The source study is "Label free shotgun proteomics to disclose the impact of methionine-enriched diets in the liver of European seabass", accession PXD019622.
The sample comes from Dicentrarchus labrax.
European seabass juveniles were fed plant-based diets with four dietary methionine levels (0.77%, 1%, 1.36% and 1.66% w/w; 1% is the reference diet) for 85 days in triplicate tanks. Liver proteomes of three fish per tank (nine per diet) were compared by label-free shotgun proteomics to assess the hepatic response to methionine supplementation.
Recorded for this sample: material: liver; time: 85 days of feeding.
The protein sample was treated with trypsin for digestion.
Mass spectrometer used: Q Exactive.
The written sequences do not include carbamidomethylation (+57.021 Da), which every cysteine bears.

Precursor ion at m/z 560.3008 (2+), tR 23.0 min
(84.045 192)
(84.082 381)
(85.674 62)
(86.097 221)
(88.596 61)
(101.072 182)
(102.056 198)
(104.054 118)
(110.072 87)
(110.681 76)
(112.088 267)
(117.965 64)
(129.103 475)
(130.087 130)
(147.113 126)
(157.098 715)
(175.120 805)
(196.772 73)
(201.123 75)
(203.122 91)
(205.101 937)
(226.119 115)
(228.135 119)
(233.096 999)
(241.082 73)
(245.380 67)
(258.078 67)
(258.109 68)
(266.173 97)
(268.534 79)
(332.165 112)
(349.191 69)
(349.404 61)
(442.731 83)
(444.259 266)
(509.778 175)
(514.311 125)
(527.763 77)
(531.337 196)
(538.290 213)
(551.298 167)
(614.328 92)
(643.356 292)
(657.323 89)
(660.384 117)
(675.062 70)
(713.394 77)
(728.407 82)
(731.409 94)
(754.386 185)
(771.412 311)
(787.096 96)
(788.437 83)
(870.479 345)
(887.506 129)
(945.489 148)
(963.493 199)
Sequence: TMVQESLRR, confident
PTMs: none
Chemical formula: C45H82N16O15S
Calculated mass: 1118.5866 Da
Precursor error: +0.4 ppm
Share of listed intensity explained: 61%
Cleavages seen: 6 of 8
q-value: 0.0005
Observed mass: 1118.587 Da
Order not fixed by the main ion series: S6-R8
Peaks accounted for:
84.045 E-H2O immonium
86.097 L/I immonium
101.072 Q immonium
102.056 E immonium
104.054 M immonium
112.088 R-NH3 immonium
175.120 y1
201.123 int SL
205.101 a2
228.135 int VQ
233.096 b2
258.109 int QE
266.173 y4++
332.165 b3
444.259 y7++
509.778 y8++
514.311 y4-NH3
531.337 y4
551.298 prec-H2O++
643.356 y5-NH3
660.384 y5
771.412 y6-NH3
788.437 y6
870.479 y7-NH3
887.506 y7
945.489 b8